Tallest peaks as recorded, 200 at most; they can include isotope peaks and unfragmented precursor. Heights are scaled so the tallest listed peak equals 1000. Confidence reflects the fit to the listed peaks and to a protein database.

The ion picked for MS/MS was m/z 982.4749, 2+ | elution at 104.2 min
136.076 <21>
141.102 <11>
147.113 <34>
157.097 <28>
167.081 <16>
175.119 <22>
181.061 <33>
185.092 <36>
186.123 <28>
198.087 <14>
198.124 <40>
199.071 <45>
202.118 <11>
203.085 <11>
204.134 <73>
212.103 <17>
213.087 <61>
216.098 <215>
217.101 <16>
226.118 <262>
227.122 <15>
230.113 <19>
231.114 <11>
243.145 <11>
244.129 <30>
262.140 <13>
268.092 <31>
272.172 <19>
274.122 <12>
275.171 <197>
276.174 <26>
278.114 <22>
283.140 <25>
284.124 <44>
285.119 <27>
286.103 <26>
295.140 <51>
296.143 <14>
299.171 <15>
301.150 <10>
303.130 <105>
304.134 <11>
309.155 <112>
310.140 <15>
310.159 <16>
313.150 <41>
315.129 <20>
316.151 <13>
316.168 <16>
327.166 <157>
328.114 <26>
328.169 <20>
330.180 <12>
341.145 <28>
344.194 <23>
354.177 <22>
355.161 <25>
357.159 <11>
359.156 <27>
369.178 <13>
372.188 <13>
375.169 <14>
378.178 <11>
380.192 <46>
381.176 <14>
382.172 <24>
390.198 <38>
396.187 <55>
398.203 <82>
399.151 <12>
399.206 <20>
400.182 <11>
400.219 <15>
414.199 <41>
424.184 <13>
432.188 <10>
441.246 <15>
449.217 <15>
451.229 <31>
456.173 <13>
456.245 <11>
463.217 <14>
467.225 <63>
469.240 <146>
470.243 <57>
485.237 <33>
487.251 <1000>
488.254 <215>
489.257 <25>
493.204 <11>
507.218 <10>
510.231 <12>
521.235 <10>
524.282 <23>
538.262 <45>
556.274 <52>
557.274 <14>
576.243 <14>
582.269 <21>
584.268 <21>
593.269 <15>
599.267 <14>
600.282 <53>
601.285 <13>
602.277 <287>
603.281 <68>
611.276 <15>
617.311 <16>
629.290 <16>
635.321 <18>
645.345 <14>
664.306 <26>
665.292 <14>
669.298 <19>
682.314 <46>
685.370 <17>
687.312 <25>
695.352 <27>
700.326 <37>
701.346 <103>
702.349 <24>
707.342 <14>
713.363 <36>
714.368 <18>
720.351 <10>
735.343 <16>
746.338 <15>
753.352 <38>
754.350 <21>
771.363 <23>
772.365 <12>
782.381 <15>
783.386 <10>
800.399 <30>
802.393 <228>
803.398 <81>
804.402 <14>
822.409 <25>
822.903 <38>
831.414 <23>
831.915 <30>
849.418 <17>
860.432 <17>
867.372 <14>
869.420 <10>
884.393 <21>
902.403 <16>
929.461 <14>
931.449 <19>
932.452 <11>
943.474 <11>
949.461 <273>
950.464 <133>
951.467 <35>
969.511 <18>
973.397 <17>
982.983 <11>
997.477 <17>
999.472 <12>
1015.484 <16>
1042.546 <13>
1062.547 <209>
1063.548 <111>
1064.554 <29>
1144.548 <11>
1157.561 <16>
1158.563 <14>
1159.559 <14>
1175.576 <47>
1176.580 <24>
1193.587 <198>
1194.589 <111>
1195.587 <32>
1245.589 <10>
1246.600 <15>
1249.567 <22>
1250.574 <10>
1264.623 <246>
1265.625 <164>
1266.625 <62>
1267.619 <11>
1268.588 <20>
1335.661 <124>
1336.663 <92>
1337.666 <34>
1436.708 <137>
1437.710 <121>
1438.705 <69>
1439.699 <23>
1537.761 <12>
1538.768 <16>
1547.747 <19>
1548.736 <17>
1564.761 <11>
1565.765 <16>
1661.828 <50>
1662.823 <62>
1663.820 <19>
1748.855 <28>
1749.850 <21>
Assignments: {"147.113": "y1+", "204.134": "y2+", "275.171": "y3+", "390.198": "y4+", "487.251": "y5+", "602.277": "y6+", "701.346": "y7+", "802.393": "y8+", "949.461": "y9+", "1062.547": "y10+", "1193.587": "y11+", "1264.623": "y12+", "1335.661": "y13+", "1436.708": "y14+", "1564.761": "y15+", "1661.828": "y16+", "831.414": "y16++", "1748.855": "y17+", "216.098": "b2+", "303.130": "b3+", "400.182": "b4+", "629.290": "b6+", "700.326": "b7+", "771.363": "b8+", "902.403": "b9+", "1015.484": "b10+", "186.123": "y2-H2O+", "372.188": "y4-H2O+", "469.240": "y5-H2O+", "584.268": "y6-H2O+", "931.449": "y9-H2O+", "1175.576": "y11-H2O+", "1547.747": "y15-NH3+", "822.409": "y16-H2O++", "822.903": "y16-NH3++", "198.087": "b2-H2O+", "199.071": "b2-NH3+", "285.119": "b3-H2O+", "286.103": "b3-NH3+", "382.172": "b4-H2O+", "510.231": "b5-H2O+", "611.276": "b6-H2O+", "682.314": "b7-H2O+", "753.352": "b8-H2O+", "884.393": "b9-H2O+", "997.477": "b10-H2O+", "1144.548": "b11-H2O+", "1245.589": "b12-H2O+", "157.097": "int(SP-CO)", "167.081": "int(SP-H2O)", "185.092": "int(SP)", "198.124": "int(PQ-CO)", "202.118": "int(QT-CO)", "203.085": "int(AM)", "212.103": "int(QT-H2O)", "213.087": "int(DP)", "226.118": "int(PQ)", "230.113": "int(QT)", "244.129": "int(TAA)", "274.122": "int(AAM)", "283.140": "int(QTA-H2O)", "284.124": "int(PDA)", "295.140": "int(QSP-H2O)", "301.150": "int(QTA)", "309.155": "int(PQT-H2O)", "313.150": "int(QSP)", "316.151": "int(TVD)", "316.168": "int(AML)", "327.166": "int(PQT)", "328.114": "int(DPD)", "341.145": "int(PDAG)", "375.169": "int(TAAM)", "398.203": "int(PQTA)", "399.151": "int(DPDA)", "414.199": "int(SPQT)", "463.217": "int(FTVD)", "600.282": "int(PQTAAM)", "217.101": "b2+ isotope", "227.122": "int(PQ) isotope", "276.174": "y3+ isotope", "296.143": "int(QSP-H2O) isotope", "304.134": "b3+ isotope", "310.159": "int(PQT-H2O) isotope", "328.169": "int(PQT) isotope", "399.206": "int(PQTA) isotope", "470.243": "y5-H2O+ isotope", "488.254": "y5+ isotope", "489.257": "y5+ 2nd isotope", "601.285": "int(PQTAAM) isotope", "603.281": "y6+ isotope", "702.349": "y7+ isotope", "754.350": "b8-H2O+ isotope", "772.365": "b8+ isotope", "803.398": "y8+ isotope", "804.402": "y8+ 2nd isotope", "831.915": "y16++ isotope", "932.452": "y9-H2O+ isotope", "950.464": "y9+ isotope", "951.467": "y9+ 2nd isotope", "1063.548": "y10+ isotope", "1064.554": "y10+ 2nd isotope", "1176.580": "y11-H2O+ isotope", "1194.589": "y11+ isotope", "1195.587": "y11+ 2nd isotope", "1246.600": "b12-H2O+ isotope", "1265.625": "y12+ isotope", "1266.625": "y12+ 2nd isotope", "1267.619": "y12+ 3rd isotope", "1336.663": "y13+ isotope", "1337.666": "y13+ 2nd isotope", "1437.710": "y14+ isotope", "1438.705": "y14+ 2nd isotope", "1439.699": "y14+ 3rd isotope", "1565.765": "y15+ isotope", "1662.823": "y16+ isotope", "1663.820": "y16+ 2nd isotope", "1749.850": "y17+ isotope"}
Top candidate: SQSPQTAAMLFTVDPDAGK
Assignment confidence: 0.99
Alternatives: none in contention
Calculated monoisotopic mass: 1962.9357 Da; Cleavages seen: 17 of 18; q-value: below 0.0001; Measured neutral mass: 1962.935 Da; Order not fixed by the main ion series: S1-Q2

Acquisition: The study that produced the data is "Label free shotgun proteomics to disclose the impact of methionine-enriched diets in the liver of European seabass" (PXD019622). The sample comes from Dicentrarchus labrax. Recorded for this sample: material: liver; time: 85 days of feeding. The peptides result from digestion with trypsin. Instrument: Q Exactive.